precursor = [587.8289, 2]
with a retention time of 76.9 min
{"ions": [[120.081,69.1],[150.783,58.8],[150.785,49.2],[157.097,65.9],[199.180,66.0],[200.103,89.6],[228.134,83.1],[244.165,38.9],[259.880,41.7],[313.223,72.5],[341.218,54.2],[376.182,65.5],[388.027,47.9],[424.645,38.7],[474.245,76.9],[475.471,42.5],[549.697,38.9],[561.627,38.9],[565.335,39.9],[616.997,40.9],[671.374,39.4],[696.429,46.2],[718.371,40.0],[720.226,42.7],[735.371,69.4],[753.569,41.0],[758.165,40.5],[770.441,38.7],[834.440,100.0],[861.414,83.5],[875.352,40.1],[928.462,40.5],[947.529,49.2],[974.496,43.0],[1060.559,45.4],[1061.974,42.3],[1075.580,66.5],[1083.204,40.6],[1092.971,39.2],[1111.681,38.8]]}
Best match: VGALVM(ox)VLNDK (prob. 99%)
Modified residues: oxidation on M6 | Chemical formula: C51H91N13O16S | Share of listed intensity explained: 33% | Source protein: Aspartate aminotransferase (CHLRE_02g097900v5, A8I263) | Location: 284-294
Matched peaks: 157.10 is b2, 228.13 is b3, 313.22 is a4, 341.22 is b4, 376.18 is y3, 671.37 is y6-CH4SO, 735.37 is y6, 770.44 is y7-CH4SO, 834.44 is y7, 947.53 is y8, 1075.58 is y10

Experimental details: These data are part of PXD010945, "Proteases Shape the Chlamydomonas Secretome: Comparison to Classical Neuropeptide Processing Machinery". This one is from Chlamydomonas reinhardtii. The sample: material: soluble secretome of mating gametes; extract: SDS-PAGE gel slice, tryptic digest. enzyme=trypsin. Measured on Orbitrap Fusion.